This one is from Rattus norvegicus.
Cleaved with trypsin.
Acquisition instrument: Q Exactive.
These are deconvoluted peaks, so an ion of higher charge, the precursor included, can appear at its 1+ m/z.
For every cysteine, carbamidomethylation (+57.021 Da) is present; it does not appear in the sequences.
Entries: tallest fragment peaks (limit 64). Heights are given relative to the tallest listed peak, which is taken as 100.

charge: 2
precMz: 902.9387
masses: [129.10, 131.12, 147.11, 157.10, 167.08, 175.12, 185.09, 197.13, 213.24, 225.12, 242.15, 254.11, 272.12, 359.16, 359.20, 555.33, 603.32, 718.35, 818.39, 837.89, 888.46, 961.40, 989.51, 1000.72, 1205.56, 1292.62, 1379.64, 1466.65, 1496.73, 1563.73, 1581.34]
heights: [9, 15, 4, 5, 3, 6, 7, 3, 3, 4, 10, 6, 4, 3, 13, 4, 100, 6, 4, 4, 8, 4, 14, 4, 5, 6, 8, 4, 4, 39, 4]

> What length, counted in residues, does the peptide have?
The peptide has 17 residues.

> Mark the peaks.
y1 +R 175.12, y3 +PS 359.20, y5 +PF 603.32, y6 +D 718.35, y8 +GL 888.46, y9 +T 989.51, y11 +SE 1205.56, y12 +S 1292.62, y13 +S 1379.64, y14 +S 1466.65, y15 +P 1563.73, b2 +LQ 242.15, y16-NH3++ 837.89, b2-NH3 225.12, PS-CO internal 157.10, PS-H2O internal 167.08, PS internal 185.09, PSS-H2O internal 254.11, PSS internal 272.12, PSSS internal 359.16

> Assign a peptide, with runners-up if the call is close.
LQPSSSSETGLDPFPSR [confident]

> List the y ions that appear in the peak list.
y1, y3, y5, y6, y8, y9, y11, y12, y13, y14 and y15.